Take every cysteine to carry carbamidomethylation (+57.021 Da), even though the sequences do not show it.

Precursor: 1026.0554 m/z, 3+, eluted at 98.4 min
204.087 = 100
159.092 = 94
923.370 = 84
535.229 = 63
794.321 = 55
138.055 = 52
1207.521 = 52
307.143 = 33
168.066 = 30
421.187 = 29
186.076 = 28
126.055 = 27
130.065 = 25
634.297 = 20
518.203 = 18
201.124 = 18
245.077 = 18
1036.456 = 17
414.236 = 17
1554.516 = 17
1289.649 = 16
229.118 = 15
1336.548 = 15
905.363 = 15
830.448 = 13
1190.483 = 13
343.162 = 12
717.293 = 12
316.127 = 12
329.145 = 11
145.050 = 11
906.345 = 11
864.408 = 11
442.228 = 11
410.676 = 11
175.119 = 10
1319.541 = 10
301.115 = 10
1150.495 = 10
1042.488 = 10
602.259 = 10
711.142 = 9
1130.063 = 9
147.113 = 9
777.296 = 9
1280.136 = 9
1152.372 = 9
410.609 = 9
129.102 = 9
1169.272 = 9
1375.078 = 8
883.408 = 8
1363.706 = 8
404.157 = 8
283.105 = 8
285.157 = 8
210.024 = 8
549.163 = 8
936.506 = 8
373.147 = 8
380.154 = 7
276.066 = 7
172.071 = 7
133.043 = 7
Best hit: VGDGICDCCDGTDEWEGNIECVNNCK
Certainty: 99%
Modifications: only the fixed ones
Chemical formula: C119H182N36O50S5
Theoretical neutral mass: 3075.1409 Da
Intensity explained: 61%
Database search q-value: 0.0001
Precursor neutral mass: 3075.144 Da
Stretches of unproven order: V1-G4, C8-D10, G11-E14
Identified fragments: a2 (129.102); imm. C(cam) (133.043); y1 (147.113); imm. W (159.092); int GN (172.071); int DE (245.077); int CD (276.066); int EGN-H2O (283.105); int GNI (285.157); int EGN (301.115); y2 (307.143); int EW (316.127); b4 (329.145); int GDGI (343.162); int WEG (373.147); y3-NH3 (404.157); a5 (414.236); y3 (421.187); b5 (442.228); y4-NH3 (518.203); y4 (535.229); b6 (602.259); y5 (634.297); b7 (717.293); y6-NH3 (777.296); y6 (794.321); y7-H2O (905.363); y7-NH3 (906.345); y7 (923.370); y8 (1036.456); y9 (1150.495); b10 (1152.372); y10-NH3 (1190.483); y10 (1207.521); y11-NH3 (1319.541); y11 (1336.548); b14 (1554.516)

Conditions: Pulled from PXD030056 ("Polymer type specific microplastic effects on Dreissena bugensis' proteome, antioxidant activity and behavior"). Source species: Dreissena rostriformis bugensis. Recorded for this sample: material: digestive gland. Proteolysis was carried out with trypsin. Acquisition instrument: Q Exactive HF-X.